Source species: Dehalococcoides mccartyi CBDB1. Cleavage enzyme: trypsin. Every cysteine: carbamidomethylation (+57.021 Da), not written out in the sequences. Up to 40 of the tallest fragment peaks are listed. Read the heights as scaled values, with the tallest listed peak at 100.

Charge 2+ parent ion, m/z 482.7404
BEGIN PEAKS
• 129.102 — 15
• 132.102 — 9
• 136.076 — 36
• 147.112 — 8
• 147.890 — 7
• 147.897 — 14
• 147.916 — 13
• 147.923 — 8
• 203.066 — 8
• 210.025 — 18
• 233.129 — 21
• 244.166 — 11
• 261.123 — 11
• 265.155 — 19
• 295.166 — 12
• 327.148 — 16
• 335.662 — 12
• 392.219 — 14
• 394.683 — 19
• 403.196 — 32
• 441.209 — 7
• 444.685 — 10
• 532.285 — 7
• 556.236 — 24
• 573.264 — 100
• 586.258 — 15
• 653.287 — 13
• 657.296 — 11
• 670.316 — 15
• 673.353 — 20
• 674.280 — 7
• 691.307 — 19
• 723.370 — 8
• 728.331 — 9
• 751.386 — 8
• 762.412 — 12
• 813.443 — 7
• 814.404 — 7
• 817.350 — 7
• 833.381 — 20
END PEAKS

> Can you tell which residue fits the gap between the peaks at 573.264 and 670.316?
That is a gap of 97.052, so it matches proline (P) (residue mass 97.053).

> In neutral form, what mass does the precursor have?
It is 963.466 Da, since (m/z − 1.00728) × 2 gives that value.

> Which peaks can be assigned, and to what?
* 132.10 = y1
* 295.17 = y2
* 392.22 = y3
* 762.41 = y6
* 203.07 = b2
* 573.26 = b5
* 670.32 = b6
* 335.66 = b6++
* 833.38 = b7
* 441.21 = b4-H2O
* 556.24 = b5-NH3
* 653.29 = b6-NH3
* 327.15 = b6-NH3++
* 233.13 = int PY-CO
* 261.12 = int PY
* 136.08 = imm(Y)

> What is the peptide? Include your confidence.
  SDKQNPYI (95%)

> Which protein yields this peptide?
Metallopeptidase, M24 family (cbdbA671, A0A916KM81), residues 356 to 363.

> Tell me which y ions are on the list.
y1, y2, y3 and y6.